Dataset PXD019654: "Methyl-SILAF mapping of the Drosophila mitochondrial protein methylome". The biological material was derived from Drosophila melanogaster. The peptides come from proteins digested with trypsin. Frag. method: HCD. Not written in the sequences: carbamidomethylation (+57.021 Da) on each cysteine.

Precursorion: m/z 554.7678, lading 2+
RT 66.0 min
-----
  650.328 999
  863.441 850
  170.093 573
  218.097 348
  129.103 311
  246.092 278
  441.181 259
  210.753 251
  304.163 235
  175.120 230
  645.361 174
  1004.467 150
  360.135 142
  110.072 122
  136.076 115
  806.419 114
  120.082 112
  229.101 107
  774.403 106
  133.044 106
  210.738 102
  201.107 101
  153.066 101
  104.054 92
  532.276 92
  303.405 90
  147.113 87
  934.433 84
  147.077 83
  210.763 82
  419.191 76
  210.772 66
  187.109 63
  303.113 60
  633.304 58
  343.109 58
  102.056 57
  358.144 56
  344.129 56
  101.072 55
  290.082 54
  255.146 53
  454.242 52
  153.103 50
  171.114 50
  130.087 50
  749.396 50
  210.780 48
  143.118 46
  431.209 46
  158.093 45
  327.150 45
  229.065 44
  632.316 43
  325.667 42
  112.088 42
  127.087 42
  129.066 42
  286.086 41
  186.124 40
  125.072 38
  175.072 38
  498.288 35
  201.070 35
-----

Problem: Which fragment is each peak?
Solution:
* 175.120 = y1
* 650.328 = y5
* 325.667 = y5²⁺
* 749.396 = y6
* 806.419 = y7
* 863.441 = y8
* 246.092 = b2
* 303.113 = b3
* 360.135 = b4
* 158.093 = y1-NH3
* 632.316 = y5-H2O
* 633.304 = y5-NH3
* 229.065 = b2-NH3
* 286.086 = b3-NH3
* 343.109 = b4-NH3
* 218.097 = a2
* 104.054 = imm(M)
* 112.088 = imm(R-NH3)
* 136.076 = imm(Y)

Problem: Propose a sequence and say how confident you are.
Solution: NMGGVPTNYR
Match probability: 99%

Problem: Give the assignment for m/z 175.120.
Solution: Identity of m/z 175.120: y1 - the last residue (R), charge 1+.